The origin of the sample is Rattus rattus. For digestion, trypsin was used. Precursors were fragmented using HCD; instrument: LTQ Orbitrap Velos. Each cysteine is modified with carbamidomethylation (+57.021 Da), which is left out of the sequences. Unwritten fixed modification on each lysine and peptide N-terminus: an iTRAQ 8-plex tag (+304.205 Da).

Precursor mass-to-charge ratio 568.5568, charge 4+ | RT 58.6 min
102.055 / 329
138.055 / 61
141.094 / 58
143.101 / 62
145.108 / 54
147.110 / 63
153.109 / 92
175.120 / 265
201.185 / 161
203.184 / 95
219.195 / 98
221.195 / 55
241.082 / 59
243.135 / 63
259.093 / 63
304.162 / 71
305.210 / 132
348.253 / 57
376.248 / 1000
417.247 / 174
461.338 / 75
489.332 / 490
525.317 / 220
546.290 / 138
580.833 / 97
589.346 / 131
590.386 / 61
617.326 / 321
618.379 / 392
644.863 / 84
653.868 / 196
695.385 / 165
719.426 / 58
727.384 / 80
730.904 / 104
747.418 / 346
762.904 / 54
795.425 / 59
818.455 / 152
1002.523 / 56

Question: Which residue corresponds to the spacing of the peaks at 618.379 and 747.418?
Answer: Delta = 129.039; match: glutamate (E) (residue mass 129.043).

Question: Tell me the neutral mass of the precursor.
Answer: Subtract 1.00728 from the m/z and multiply the result by 4: 2270.198 Da.

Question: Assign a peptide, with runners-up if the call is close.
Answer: ALEEAM(+15.99)EQKAELER
ID confidence: near certain

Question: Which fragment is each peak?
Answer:
* 102.06 = immonium E
* 175.12 = y1
* 241.08 = EE-H2O internal
* 243.14 = LE internal
* 259.09 = EE internal
* 304.16 = y2
* 305.21 = tag ion
* 348.25 = a1
* 376.25 = b1
* 417.25 = y3
* 461.34 = a2
* 489.33 = b2
* 525.32 = y6^2+
* 546.29 = y4
* 580.83 = y7-NH3^2+
* 589.35 = y7^2+
* 590.39 = a3
* 617.33 = y5
* 618.38 = b3
* 644.86 = y8-H2O^2+
* 653.87 = y8^2+
* 695.39 = y9-CH4SO^2+
* 719.43 = a4
* 727.38 = y9^2+
* 730.90 = y10-CH4SO^2+
* 747.42 = b4
* 762.90 = y10^2+
* 818.46 = b5

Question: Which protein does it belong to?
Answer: Myosin-9 (Myh9, Q62812, Rattus norvegicus), residues 1485 to 1498.

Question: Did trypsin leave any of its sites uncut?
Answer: 1 left uncut: after K9.

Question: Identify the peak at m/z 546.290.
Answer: The ion y4 accounts for m/z 546.290: the last 4 residues (ELER), charge 1+.